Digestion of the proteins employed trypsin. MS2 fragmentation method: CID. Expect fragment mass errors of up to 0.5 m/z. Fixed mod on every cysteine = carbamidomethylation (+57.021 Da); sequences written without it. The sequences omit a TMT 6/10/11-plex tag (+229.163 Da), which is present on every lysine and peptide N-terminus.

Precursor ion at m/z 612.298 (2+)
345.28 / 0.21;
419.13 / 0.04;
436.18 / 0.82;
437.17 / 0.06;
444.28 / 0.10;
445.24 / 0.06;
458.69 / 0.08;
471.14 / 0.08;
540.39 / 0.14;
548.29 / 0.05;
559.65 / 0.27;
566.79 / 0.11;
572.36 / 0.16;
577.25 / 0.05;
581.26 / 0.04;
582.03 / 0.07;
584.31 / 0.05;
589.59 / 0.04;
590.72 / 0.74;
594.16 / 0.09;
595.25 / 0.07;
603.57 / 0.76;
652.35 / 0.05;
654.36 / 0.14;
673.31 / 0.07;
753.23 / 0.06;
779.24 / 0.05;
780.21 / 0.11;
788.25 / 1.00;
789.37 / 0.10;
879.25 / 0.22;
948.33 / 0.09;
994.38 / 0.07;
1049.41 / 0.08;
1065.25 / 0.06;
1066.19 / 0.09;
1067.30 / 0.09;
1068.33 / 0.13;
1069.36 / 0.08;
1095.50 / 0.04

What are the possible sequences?
DVQTDCTR
Match probability: 99%

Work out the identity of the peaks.
* 436.18 = y3
* 652.35 = y5
* 780.21 = y6
* 879.25 = y7
* 345.28 = b1
* 444.28 = b2
* 572.36 = b3
* 673.31 = b4
* 788.25 = b5
* 948.33 = b6
* 1049.41 = b7
* 419.13 = y3-NH3
* 603.57 = precursor-H2O(2+)
* 437.17 = y3 iso1
* 789.37 = b5 iso1